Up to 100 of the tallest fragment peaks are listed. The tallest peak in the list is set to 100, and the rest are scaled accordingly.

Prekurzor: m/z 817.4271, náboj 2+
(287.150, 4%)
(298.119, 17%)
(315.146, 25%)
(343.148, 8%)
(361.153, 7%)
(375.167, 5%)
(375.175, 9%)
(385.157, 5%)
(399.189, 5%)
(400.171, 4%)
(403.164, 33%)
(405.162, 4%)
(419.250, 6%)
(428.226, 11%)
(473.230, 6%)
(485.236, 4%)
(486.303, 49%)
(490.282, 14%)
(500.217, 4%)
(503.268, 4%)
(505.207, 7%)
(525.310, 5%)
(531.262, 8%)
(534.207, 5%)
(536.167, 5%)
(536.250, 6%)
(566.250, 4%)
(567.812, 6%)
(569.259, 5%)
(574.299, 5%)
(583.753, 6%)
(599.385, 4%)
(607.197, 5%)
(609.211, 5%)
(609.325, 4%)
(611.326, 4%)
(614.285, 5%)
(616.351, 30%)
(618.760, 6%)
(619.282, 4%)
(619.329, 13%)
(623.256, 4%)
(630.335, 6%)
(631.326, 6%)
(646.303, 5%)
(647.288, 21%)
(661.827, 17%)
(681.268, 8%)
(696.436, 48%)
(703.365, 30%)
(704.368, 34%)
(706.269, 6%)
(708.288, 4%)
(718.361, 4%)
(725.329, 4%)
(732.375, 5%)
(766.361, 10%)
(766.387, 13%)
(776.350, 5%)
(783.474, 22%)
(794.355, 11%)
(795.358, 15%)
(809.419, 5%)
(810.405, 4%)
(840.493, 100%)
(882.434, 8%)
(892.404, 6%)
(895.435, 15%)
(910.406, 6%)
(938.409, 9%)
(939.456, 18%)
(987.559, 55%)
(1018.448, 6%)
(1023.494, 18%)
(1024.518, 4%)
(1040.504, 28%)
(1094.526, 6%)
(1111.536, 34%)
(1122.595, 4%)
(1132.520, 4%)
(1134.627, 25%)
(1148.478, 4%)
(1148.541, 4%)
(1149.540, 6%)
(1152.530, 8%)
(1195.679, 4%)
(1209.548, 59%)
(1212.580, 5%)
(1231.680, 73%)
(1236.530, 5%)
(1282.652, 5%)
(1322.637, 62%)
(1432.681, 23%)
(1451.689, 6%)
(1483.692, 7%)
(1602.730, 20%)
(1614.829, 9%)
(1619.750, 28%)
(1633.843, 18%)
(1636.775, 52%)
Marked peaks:
a(3): 375.167
b(3)-H2O: 385.157
b(3): 403.164
y(4): 486.303
b(4): 500.217
int(PFFGS): 536.250
y(10)++: 567.812
y(5): 599.385
y(11)++: 616.351
b(5): 647.288
y(6): 696.436
y(12)++: 703.365
a(6): 766.361
b(6)-H2O: 776.350
y(7): 783.474
b(6): 794.355
y(8): 840.493
a(8): 910.406
b(8): 938.409
y(9): 987.559
y(10): 1134.627
b(10): 1148.541
y(11): 1231.680
p: 1633.843
Possible sequences:
1. LDC[Propionamide]PFFGSPIPTLR, probability 0.99
Modifications: propionamide on C3; Molecular formula: C76H116N18O20S; Theoretical neutral mass: 1632.8334 Da; Precursor error: +3.8 ppm; Matched intensity: 41%; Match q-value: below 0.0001; Observed mass: 1632.840 Da; Order taken from the database: L1-D2, P11-R14
Probably mixed in: VSC[Propionamide]LGVTDDGM[Oxidation]AVATGSWDSFLK [z=3] - b(3) 361.153, b(5) 531.262, y(5) 609.325, y(7) 882.434, y(8) 939.456, b(10) 1018.448, y(9) 1040.504, y(10) 1111.536

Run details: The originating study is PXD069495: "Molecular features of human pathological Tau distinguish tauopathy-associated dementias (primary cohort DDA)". Taxonomy: Homo sapiens. Sample details: material: cerebral cortex; clinical group: chronic traumatic encephalopathy; extract: sarkosyl-insoluble fraction. Proteins were proteolysed with trypsin. Acquired on timsTOF Pro.